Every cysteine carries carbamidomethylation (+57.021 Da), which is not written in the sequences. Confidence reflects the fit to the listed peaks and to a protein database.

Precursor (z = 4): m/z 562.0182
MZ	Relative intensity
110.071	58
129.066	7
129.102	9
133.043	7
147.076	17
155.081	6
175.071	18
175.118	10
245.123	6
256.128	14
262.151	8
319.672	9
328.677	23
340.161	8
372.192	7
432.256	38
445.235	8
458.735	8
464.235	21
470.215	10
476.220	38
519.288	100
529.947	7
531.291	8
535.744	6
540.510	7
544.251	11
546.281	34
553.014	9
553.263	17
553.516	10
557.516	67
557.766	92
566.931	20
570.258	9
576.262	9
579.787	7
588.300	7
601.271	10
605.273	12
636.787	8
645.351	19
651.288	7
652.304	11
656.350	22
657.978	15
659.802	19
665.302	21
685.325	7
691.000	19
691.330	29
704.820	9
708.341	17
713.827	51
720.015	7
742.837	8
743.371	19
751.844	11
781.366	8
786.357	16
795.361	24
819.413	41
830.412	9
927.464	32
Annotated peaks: 175.118 (y(1)), 262.151 (y(2)), 432.256 (y(4)), 519.288 (y(5)), 656.350 (y(6)), 328.677 (y(6)²⁺), 372.192 (y(7)²⁺), 830.412 (y(8)), 927.464 (y(9)), 464.235 (y(9)²⁺), 544.251 (y(10)²⁺), 601.271 (y(11)²⁺), 636.787 (y(12)²⁺), 665.302 (y(13)²⁺), 713.827 (y(14)²⁺), 476.220 (y(14)³⁺), 657.978 (y(18)³⁺), 720.015 (y(20)³⁺), 175.071 (b(2)), 531.291 (b(5)), 819.413 (b(7)), 458.735 (b(8)²⁺), 579.787 (b(11)²⁺), 659.802 (b(12)²⁺), 751.844 (b(14)²⁺), 795.361 (b(15)²⁺), 576.262 (b(16)³⁺), 605.273 (b(17)³⁺), 245.123 (y(2)-NH3), 319.672 (y(6)-H2O²⁺), 704.820 (y(14)-H2O²⁺), 256.128 (b(3)-H2O), 651.288 (b(12)-NH3²⁺), 742.837 (b(14)-H2O²⁺), 786.357 (b(15)-H2O²⁺), 147.076 (a(2)), 557.516 (p-H2O⁴⁺), 557.766 (p-NH3⁴⁺), 129.066 (int GA), 155.081 (int PG), 340.161 (int PGAN), 445.235 (int RCK), 546.281 (int TRCK), 110.071 (immonium H), 133.043 (immonium C(cam))
Match: SSVTRCKPGANCPSSHSGISR (99%)
PTMs: only the fixed ones | Elemental formula: C88H149N33O32S2 | Theoretical neutral mass: 2244.0488 Da | Intensity explained: 80% | Backbone bonds with an ion: 17 of 20

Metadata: Sample conditions: run type: standard. Frag. method: HCD. Sample: chemically synthesised peptides.